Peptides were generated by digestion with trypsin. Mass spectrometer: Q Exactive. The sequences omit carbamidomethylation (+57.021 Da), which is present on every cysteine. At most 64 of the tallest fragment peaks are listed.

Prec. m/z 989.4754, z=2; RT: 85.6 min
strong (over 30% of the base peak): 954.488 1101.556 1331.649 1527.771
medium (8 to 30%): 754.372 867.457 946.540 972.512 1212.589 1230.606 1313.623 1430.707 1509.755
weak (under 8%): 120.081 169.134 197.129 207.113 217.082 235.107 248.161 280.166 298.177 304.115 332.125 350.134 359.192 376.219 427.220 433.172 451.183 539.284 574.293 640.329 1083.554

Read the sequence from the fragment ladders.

From precursor m/z 989.4754 and charge 2+, the neutral mass comes to 1976.936 Da.

Starting from water plus a proton (19.018), the y series reads from the C-terminus:
y2 248.161: +229.143 = a gap that could be K + T
y3 376.219: +128.058 = Q
y4 539.284: +163.065 = Y
y5 640.329: +101.045 = T
y6 754.372: +114.043 = N
y7 867.457: +113.085 = L/I
y8 954.488: +87.031 = S
y9 1101.556: +147.068 = F
y10 1230.606: +129.050 = E
y11 1331.649: +101.043 = T
y12 1430.707: +99.058 = V
y13 1527.771: +97.064 = P
What remains between the final y ion and the whole peptide (MH+)? 450.17 = an unresolved gap

b-ion series, N-terminus onward, starting at 1.007 (a proton):
b2 235.107: +234.100 = a gap that could be A + Y, or F + S, or H + P
b3 350.134: +115.027 = D
b4 451.183: +101.049 = T

Sequence with mass gaps: <234.100>DTPVTEFSLNTYQ<229.143>. L = Leu or Ile.

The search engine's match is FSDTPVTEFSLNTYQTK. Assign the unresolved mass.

The gap of 234.100 is FS, calculated 234.100.
The gap of 229.143 is TK, calculated 229.143.
Whole peptide: calculated 1976.937 Da, measured 1976.936.

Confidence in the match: 99%
Ions assigned:
| m/z | ion |
|---|---|
| 1527.771 | y13 |
| 1331.649 | y11 |
| 1101.556 | y9 |
| 954.488 | y8 |
| 1230.606 | y10 |
| 754.372 | y6 |
| 1430.707 | y12 |
| 867.457 | y7 |
| 1509.755 | y13-H2O |
| 1212.589 | y10-H2O |
| 539.284 | y4 |
| 1083.554 | y9-H2O |
| 640.329 | y5 |
| 451.183 | b4 |
| 120.081 | Imm-F |
| 332.125 | b3-H2O |
| 298.177 | internal TPV |
| 427.220 | internal PVTE |
| 350.134 | b3 |
| 359.192 | y3-NH3 |
| 217.082 | internal DT |
| 433.172 | b4-H2O |
| 197.129 | internal PV |
| 169.134 | internal PV-CO |
| 235.107 | b2 |
| 376.219 | y3 |
| 207.113 | a2 |
| 280.166 | internal TPV-H2O |
| 304.115 | internal SDT |
| 248.161 | y2 |